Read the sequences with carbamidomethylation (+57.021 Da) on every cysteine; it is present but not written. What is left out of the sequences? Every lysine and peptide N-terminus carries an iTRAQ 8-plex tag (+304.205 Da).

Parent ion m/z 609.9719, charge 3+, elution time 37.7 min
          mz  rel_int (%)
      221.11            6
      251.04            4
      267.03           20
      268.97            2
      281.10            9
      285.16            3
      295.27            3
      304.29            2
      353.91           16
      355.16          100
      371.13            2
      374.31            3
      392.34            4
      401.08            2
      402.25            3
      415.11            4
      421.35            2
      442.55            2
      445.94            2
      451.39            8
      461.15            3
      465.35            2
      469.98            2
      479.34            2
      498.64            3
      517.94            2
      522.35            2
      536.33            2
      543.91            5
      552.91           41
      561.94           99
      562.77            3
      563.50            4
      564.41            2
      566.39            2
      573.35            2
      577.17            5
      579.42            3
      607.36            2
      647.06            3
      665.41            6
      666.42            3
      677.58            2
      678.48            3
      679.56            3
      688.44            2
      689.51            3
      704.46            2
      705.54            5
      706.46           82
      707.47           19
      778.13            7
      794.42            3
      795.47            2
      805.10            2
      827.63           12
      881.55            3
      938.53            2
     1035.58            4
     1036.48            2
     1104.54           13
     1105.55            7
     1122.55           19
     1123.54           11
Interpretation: SSQVPSGSEEDFVR (high, 99%)
Modifications: only the fixed ones | Chemical formula: C70[13C]7H122N21[15N]O29 | Calculated monoisotopic mass: 1826.8953 Da | Mass error: -0.8 ppm | Cleavages seen: 12 of 13 | Order not fixed by the main ion series: P5-S6
Peak identities: b4^2+ 353.91, b1 392.34, y3 421.35, a2 451.39, b2 479.34, y4 536.33, y10-H2O^2+ 552.91, y10^2+ 561.94, a3 579.42, b3 607.36, b10^2+ 647.06, y5 665.41, y5 isotope 666.42, b4-NH3 689.51, b4 706.46, b4 isotope 707.47, b12^2+ 778.13, y6 794.42, b13^2+ 827.63, y7 881.55, y8 938.53, y10-H2O 1104.54, y10 1122.55, y10 isotope 1123.54

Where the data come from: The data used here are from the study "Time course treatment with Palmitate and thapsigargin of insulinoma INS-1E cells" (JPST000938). The sample is from Rattus rattus. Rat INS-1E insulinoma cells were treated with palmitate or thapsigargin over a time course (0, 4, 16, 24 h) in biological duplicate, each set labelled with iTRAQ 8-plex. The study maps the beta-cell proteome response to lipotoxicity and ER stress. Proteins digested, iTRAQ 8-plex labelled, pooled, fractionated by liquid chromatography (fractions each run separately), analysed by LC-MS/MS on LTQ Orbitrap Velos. Sample details: material: INS-1E insulinoma cells; strain: INS-1E. Digestion of the proteins employed trypsin. Mass spectrometer: LTQ Orbitrap Velos. Fragmentation method: CID. Fragment tolerance: 0.5 m/z.